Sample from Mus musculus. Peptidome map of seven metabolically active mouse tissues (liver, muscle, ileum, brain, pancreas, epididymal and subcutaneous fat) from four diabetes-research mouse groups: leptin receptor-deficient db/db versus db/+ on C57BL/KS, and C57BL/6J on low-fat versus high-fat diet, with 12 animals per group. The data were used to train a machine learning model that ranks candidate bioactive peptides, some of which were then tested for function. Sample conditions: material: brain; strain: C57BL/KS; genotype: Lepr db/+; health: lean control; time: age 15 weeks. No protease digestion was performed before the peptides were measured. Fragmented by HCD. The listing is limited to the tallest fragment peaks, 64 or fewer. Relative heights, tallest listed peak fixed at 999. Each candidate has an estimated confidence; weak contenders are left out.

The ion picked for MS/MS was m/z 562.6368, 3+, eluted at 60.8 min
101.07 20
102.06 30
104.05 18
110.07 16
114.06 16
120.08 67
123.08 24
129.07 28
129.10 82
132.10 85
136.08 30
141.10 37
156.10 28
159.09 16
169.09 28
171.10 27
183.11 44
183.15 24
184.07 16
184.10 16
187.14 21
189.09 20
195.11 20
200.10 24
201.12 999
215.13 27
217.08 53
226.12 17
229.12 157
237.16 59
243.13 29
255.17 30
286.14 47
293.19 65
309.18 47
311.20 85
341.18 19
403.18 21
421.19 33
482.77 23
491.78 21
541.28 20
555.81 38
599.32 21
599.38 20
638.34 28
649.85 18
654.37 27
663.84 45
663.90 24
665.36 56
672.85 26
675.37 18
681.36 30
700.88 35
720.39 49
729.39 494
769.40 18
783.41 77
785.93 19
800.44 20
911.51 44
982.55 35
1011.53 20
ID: DLGAARANLEKAQSEL
Assignment confidence: 0.90
Modifications: none; Bonds covered: 7 of 15; Source protein: ATP synthase F(1) complex subunit delta, mitochondrial (Atp5f1d, Q9D3D9); Residues: 126-141; Protein's organism: Mus musculus
Annotation: a2+ at 201.12 | y14++ at 729.39 | b2+ at 229.12 | y1+ at 132.10 | y12++ at 665.36 | SE internal at 217.08 | y14-H2O++ at 720.39 | b3+ at 286.14 | y13++ at 700.88 | imm(E) at 102.06 | y2-H2O+ at 243.13 | GA internal at 129.07 | AQ internal at 200.10 | imm(Q) at 101.07 | SE-CO internal at 189.09 | b10+ at 1011.53 | y15++ at 785.93 | y6+ at 675.37 | b8+ at 769.40